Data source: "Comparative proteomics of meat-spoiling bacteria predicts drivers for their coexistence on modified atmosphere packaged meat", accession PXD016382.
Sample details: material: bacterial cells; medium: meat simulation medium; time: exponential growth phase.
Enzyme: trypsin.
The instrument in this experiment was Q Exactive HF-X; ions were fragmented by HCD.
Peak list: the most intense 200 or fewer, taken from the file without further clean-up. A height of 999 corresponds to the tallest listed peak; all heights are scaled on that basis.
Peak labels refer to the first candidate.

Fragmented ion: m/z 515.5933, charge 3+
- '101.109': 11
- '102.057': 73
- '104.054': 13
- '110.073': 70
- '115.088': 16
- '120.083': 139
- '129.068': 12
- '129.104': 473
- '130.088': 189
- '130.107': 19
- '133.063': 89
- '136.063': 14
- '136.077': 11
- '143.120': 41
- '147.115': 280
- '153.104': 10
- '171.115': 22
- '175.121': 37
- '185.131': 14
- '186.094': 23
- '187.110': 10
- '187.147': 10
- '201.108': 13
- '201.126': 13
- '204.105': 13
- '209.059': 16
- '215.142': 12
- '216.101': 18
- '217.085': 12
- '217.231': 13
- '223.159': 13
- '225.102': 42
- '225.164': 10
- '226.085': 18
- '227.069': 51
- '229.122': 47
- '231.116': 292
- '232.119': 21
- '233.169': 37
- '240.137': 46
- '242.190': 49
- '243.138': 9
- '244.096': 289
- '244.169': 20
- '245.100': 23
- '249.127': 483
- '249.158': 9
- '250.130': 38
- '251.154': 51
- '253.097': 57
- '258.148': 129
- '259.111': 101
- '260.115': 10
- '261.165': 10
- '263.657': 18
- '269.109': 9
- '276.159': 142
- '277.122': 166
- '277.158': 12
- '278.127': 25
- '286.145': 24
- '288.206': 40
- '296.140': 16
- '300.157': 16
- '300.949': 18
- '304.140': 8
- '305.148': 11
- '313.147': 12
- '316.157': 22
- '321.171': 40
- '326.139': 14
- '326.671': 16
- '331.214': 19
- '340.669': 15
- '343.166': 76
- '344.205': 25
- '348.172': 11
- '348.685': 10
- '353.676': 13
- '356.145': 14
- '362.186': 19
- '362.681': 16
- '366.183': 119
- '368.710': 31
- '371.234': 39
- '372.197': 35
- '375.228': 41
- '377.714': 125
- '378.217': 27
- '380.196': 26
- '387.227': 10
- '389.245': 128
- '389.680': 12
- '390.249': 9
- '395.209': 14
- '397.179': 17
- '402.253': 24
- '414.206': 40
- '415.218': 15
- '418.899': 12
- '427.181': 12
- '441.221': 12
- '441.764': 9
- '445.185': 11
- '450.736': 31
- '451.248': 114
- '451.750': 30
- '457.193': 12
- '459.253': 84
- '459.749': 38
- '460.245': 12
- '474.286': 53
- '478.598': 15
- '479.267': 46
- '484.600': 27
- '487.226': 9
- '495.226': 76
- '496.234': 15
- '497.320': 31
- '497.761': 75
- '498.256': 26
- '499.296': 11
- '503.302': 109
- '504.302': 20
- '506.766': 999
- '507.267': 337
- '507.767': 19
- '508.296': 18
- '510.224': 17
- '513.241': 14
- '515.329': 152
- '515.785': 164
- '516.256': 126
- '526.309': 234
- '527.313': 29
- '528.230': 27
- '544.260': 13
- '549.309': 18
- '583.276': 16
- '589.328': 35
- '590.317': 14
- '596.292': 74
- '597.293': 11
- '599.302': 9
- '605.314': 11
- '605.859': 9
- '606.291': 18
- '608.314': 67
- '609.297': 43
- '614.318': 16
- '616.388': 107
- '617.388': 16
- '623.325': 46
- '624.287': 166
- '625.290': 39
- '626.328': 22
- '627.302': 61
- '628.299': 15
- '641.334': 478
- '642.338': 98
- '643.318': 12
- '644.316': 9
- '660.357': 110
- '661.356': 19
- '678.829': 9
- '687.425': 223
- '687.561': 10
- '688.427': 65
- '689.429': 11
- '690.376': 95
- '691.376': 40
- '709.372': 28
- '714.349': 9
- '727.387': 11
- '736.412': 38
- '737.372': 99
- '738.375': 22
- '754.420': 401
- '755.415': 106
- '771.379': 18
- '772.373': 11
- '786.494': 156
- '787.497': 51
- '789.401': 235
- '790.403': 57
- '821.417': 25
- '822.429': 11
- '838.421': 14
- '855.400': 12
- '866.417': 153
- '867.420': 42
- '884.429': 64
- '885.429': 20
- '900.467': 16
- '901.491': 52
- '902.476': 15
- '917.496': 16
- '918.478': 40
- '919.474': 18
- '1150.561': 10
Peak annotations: 147.115 y1, 276.159 y2, 375.228 y3, 589.328 y5, 690.376 y6, 821.417 y7, 918.478 y8, 1150.561 y10, 171.115 b2, 258.148 b3, 395.209 b4, 627.302 b6, 362.681 b7^2+, 855.400 b8, 129.104 y1-H2O, 130.088 y1-NH3, 900.467 y8-H2O, 450.736 y8-H2O^2+, 678.829 y12-H2O^2+, 714.349 y13-H2O^2+, 153.104 b2-H2O, 240.137 b3-H2O, 305.148 b6-H2O^2+, 353.676 b7-H2O^2+, 143.120 a2, 599.302 a6, 101.109 imm K, 102.057 imm E, 104.054 imm M, 110.073 imm H, 130.107 y1-H2O isotope, 691.376 y6 isotope, 919.474 y8 isotope
Proposed peptides:
  VASHMTPMTDVVEK (highly likely)
Modified residues: none
Precursor mass error: +13.3 ppm
Bond coverage: 10 of 13
Protein match: Putative D-methionine-binding lipoprotein MetQ (BTBSAS_10049, A0A1D2LW49)
Position in protein: 39-52
Likely co-fragmented peptide: DQVAITAGVR (2+), giving 175.121 y1, 244.096 b2, 331.214 y3, 343.166 b3, 402.253 y4, 414.206 b4, 503.302 y5, 616.388 y6, 687.425 y7, 786.494 y8